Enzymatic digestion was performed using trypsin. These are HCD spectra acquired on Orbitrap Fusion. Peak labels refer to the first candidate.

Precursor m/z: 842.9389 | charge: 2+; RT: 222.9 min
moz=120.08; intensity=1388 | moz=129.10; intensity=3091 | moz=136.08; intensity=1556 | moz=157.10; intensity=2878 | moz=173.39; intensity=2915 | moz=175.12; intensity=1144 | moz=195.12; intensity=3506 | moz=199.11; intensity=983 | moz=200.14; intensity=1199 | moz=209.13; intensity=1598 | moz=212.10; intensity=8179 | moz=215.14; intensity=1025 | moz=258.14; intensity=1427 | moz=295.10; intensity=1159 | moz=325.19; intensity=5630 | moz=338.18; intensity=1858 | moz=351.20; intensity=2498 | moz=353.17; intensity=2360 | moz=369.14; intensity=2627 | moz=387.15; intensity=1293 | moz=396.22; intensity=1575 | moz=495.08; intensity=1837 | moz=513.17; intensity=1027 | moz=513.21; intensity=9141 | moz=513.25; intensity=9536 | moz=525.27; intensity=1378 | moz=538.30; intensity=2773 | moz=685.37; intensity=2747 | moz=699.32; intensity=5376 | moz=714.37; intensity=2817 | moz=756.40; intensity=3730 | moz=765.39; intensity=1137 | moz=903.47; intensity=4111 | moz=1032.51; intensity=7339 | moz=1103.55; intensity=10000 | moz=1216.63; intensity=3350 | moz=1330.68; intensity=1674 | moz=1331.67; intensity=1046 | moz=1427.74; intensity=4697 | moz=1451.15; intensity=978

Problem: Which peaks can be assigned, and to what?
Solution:
mz,ion
175.12,y1+ +R
338.18,y2+ +Y
538.30,y4+ +SL
685.37,y5+ +F
756.40,y6+ +A
903.47,y7+ +F
1032.51,y8+ +E
1103.55,y9+ +A
1216.63,y10+ +L
1330.68,y11+ +N
1427.74,y12+ +P
714.37,y12++
157.10,b1+ +[Carbamyl]-I
258.14,b2+ +T
129.10,a1+
199.11,TP internal
212.10,PN internal
325.19,PNL internal
396.22,PNLA internal
525.27,PNLAE internal
120.08,imm(F)
136.08,imm(Y)

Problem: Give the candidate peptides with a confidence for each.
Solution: [Carbamyl]-ITPNLAEFAFSLYR
Assignment confidence: 0.85
Not ruled out: something unlisted 0.15